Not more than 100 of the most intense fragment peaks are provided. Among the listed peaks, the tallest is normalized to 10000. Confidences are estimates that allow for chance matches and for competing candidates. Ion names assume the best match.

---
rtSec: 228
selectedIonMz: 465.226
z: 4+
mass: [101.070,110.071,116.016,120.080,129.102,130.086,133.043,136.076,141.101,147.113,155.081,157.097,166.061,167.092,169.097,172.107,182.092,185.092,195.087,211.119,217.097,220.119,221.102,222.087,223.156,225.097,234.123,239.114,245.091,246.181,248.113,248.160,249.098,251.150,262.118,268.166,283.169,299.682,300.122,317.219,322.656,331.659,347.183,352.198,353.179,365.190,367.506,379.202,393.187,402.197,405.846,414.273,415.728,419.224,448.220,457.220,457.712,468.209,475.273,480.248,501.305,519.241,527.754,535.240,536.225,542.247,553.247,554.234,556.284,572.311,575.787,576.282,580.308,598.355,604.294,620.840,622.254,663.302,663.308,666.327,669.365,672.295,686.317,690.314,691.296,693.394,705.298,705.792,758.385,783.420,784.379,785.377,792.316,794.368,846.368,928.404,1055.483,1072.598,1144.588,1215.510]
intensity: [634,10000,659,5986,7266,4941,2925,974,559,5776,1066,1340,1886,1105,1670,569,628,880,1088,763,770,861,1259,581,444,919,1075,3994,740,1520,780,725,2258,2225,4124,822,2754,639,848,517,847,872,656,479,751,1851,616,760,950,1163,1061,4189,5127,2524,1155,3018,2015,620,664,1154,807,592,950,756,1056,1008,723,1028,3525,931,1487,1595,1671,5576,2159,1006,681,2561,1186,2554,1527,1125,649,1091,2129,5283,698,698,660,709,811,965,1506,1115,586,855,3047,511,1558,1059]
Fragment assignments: 147.11: y1 | 246.18: y2 | 317.22: y3 | 414.27: y4 | 501.31: y5 | 251.15: y5++ | 598.36: y6 | 299.68: y6++ | 758.39: y7 | 448.22: y8++ | 575.79: y11++ | 367.51: b10+++ | 129.10: y1-H2O | 130.09: y1-NH3 | 182.09: b2-H2O | 553.25: b5-H2O | 554.23: b5-NH3 | 690.31: b6-H2O | 691.30: b6-NH3 | 542.25: b10-NH3++ | 622.25: b11-NH3++ | 101.07: a1 | 172.11: a2 | 268.17: int. PAV | 353.18: int. PSPA | 393.19: int. HPGT | 110.07: imm H | 120.08: imm F | 133.04: imm C(cam)
Likeliest peptide: QAFHSHPGTHC(+57.02)PSPAVK
Estimated probability: 99%
Formula: C81H120N26O23S; Precursor neutral mass: 1856.875 Da; Stretches of unproven order: Q1-H6, P7-T9

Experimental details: The peptides come from proteins digested with trypsin. Analysis was carried out on Orbitrap Fusion Lumos.